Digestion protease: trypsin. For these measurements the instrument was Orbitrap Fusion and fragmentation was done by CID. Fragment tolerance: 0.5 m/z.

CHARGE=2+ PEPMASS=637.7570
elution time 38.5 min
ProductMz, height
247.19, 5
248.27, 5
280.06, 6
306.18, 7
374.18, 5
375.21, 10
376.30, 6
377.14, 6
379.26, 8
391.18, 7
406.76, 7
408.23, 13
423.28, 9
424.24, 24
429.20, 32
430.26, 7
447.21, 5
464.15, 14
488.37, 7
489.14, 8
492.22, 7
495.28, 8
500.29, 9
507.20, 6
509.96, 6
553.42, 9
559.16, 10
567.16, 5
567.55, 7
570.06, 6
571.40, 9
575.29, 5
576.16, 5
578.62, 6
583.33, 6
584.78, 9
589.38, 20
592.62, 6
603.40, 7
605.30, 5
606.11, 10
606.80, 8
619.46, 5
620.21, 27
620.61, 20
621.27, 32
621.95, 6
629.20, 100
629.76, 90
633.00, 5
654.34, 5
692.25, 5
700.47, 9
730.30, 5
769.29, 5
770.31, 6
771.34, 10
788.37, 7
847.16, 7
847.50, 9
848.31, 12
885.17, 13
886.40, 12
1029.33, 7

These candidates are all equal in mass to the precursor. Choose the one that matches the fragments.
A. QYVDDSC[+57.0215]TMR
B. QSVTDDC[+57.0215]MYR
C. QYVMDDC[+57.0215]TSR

Candidate A.

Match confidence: 0.99
Explained peaks:
  306.18 y2
  374.18 b3-NH3
  391.18 b3
  489.14 b4-NH3
  492.22 y8^2
  567.16 y4
  621.27 b5
  654.34 y5
  769.29 y6